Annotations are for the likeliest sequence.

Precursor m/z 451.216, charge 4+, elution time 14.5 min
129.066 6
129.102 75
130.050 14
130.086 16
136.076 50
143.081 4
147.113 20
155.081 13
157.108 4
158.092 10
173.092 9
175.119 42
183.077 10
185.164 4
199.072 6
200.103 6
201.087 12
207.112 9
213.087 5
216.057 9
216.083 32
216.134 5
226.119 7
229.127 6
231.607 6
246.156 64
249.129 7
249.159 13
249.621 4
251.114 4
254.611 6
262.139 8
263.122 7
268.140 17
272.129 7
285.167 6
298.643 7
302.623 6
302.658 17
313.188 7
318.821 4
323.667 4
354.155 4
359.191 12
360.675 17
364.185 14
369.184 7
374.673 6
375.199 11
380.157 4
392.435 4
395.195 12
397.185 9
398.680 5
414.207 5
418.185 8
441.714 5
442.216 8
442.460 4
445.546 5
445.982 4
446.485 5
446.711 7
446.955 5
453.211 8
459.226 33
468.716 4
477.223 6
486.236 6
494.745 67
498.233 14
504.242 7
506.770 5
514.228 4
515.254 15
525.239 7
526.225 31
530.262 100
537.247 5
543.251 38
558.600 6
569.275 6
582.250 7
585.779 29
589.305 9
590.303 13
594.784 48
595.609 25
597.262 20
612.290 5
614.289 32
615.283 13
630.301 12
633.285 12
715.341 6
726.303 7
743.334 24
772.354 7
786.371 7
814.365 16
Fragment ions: [(175.12, "y1"), (246.16, "y2"), (375.20, "y3"), (504.24, "y4"), (633.29, "y5"), (395.20, "y6++"), (459.23, "y7++"), (494.75, "y8++"), (530.26, "y9++"), (594.78, "y10++"), (630.30, "y11++"), (558.60, "y14+++"), (285.17, "b2"), (414.21, "b3"), (543.25, "b4"), (272.13, "b4++"), (614.29, "b5"), (743.33, "b6"), (814.37, "b7"), (157.11, "y1-H2O"), (158.09, "y1-NH3"), (229.13, "y2-NH3"), (486.24, "y4-H2O"), (772.35, "y6-NH3"), (585.78, "y10-H2O++"), (268.14, "b2-NH3"), (397.19, "b3-NH3"), (525.24, "b4-H2O"), (526.23, "b4-NH3"), (263.12, "b4-H2O++"), (597.26, "b5-NH3"), (298.64, "b5-H2O++"), (726.30, "b6-NH3"), (398.68, "b7-H2O++"), (498.23, "b9-H2O++"), (515.25, "a4"), (715.34, "a6"), (786.37, "a7"), (446.71, "p-H2O++++"), (446.96, "p-NH3++++"), (143.08, "int(AA)"), (173.09, "int(EA-CO)"), (183.08, "int(EA-H2O)"), (200.10, "int(AQ)"), (201.09, "int(EA)")]
First choice: QREEAEAAQREEEAR, secure
Chemical formula: C70H116N26O30; Share of listed intensity explained: 58%; Cleavages seen: 14 of 14; Species: Echinococcus multilocularis; Residues the ladder does not order: none

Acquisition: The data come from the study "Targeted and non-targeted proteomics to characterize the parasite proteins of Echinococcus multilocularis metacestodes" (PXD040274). Sample species: Echinococcus multilocularis. Recorded for this sample: material: metacestode vesicle tissue; method: nanoLC C18, Q Exactive, data-dependent label-free. The proteins had been digested by trypsin. The fragmentation method was HCD.